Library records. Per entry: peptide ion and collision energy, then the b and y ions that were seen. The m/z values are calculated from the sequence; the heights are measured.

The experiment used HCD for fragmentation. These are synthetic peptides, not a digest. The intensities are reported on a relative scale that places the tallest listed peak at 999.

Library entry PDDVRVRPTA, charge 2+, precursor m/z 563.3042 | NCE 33
213.087 30 b2
288.155 60 y3
328.114 40 b3
399.751 999 y7^2+
419.730 70 b7^2+
444.257 30 y4
457.264 440 y8^2+
468.257 10 b8^2+
514.778 30 y9^2+
543.325 40 y5

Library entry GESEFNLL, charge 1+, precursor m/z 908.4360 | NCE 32
132.102 62 y1
187.071 999 b2
245.186 524 y2
274.103 812 b3
359.229 125 y3
403.146 937 b4
506.297 187 y4
550.214 475 b5
664.257 275 b6
777.341 861 b7

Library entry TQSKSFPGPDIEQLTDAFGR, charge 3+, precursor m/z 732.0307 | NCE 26
175.119 50 y1
230.114 313 b2
232.140 141 y2
317.146 20 b3
333.664 10 y6^2+
379.209 121 y3
390.206 20 y7^2+
445.241 121 b4
450.246 202 y4
454.235 81 y8^2+
523.251 272 b10^2+
532.273 50 b5
565.273 303 y5
579.793 141 b11^2+
644.314 182 b12^2+
666.321 999 y6
679.341 373 b6
681.338 141 y12^2+
708.344 202 b13^2+
709.849 50 y13^2+
758.376 414 y14^2+
764.886 161 b14^2+
776.394 20 b7
779.405 596 y7
815.410 71 b15^2+
831.910 20 y15^2+
833.415 131 b8
872.923 40 b16^2+
907.463 464 y8
939.473 20 y17^2+
982.989 293 y18^2+
1036.506 353 y9
1045.495 172 b10
1149.590 61 y10
1158.579 101 b11
1264.617 30 y11
1287.622 81 b12

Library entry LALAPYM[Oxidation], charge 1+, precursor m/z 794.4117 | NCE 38
166.053 569 y1
185.128 330 b2
298.213 310 b3
329.117 360 y2
369.250 60 b4
426.169 999 y3
497.206 160 y4

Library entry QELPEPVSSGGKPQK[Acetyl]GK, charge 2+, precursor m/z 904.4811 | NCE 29
204.134 40 y2
258.108 579 b2
371.193 519 b3
374.240 60 y3
508.280 60 y10^2+
597.288 70 b5
599.351 539 y5
606.341 859 y12^2+
719.388 999 y14^2+
775.930 370 y15^2+
784.468 50 y7
841.489 60 y8
928.521 140 y9
1015.553 340 y10
1114.621 50 y11
1209.611 40 b12
1211.674 859 y12
1340.717 40 y13
1437.770 709 y14

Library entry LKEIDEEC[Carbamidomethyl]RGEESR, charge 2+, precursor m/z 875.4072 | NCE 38
175.119 340 y1
242.186 270 b2
262.151 999 y2
371.229 440 b3
391.194 230 y3
447.198 240 y7^2+
484.313 40 b4
511.720 170 y8^2+
520.236 50 y4
576.241 999 y9^2+
577.258 330 y5
599.340 100 b5
633.754 80 y10^2+
690.296 320 y11^2+
754.818 150 y12^2+
818.865 80 y13^2+
893.389 90 y7
1359.621 140 b11
1488.663 200 b12
1575.696 40 b13

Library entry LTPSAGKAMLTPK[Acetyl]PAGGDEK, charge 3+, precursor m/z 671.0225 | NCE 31
147.113 70 y1
215.139 180 b2
276.155 120 y2
337.161 110 y7^2+
429.231 90 b9^2+
448.204 20 y4
470.261 20 b5
470.740 480 y9^2+
505.225 80 y5
521.264 100 y10^2+
576.262 30 y6
643.326 90 y12^2+
673.315 999 y7
806.922 30 y16^2+
843.421 90 y8
850.438 40 y17^2+
857.455 390 b9
898.964 450 y18^2+
940.473 619 y9
1041.521 140 y10
1071.587 20 b11
1154.605 60 y11
1285.646 30 y12
1356.683 20 y13

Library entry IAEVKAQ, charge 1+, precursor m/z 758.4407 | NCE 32
147.076 70 y1
185.128 340 b2
218.114 70 y2
314.171 999 b3
346.208 509 y3
413.239 250 b4
445.277 210 y4
541.334 80 b5
574.320 50 y5
612.372 390 b6
645.357 40 y6

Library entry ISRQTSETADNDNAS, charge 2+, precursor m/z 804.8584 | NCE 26
177.087 20 y2
291.130 50 y3
357.224 30 b3
406.157 30 y4
485.283 40 b4
520.200 30 y5
545.262 20 b10^2+
586.331 90 b5
602.284 30 b11^2+
635.227 60 y6
659.797 160 b12^2+
673.363 60 b6
704.800 10 y13^2+
706.264 50 y7
716.819 320 b13^2+
748.316 10 y14^2+
752.337 999 b14^2+
802.405 210 b7
807.312 70 y8
903.453 130 b8
936.354 10 y9
974.490 190 b9
1023.386 20 y10
1089.517 110 b10
1203.560 60 b11
1318.587 70 b12
1432.630 20 b13

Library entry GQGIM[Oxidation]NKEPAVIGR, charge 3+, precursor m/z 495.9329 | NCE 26
175.119 20 y1
186.087 230 b2
232.140 80 y2
243.109 50 b3
306.695 470 y6^2+
345.224 220 y3
437.708 50 b8^2+
444.293 300 y4
486.234 20 b9^2+
492.285 20 y9^2+
515.330 210 y5
521.753 30 b10^2+
565.803 210 y10^2+
571.287 20 b11^2+
612.383 719 y6
622.345 60 y11^2+
650.856 999 y12^2+
741.425 80 y7
745.366 30 b7
874.409 150 b8
1042.499 10 b10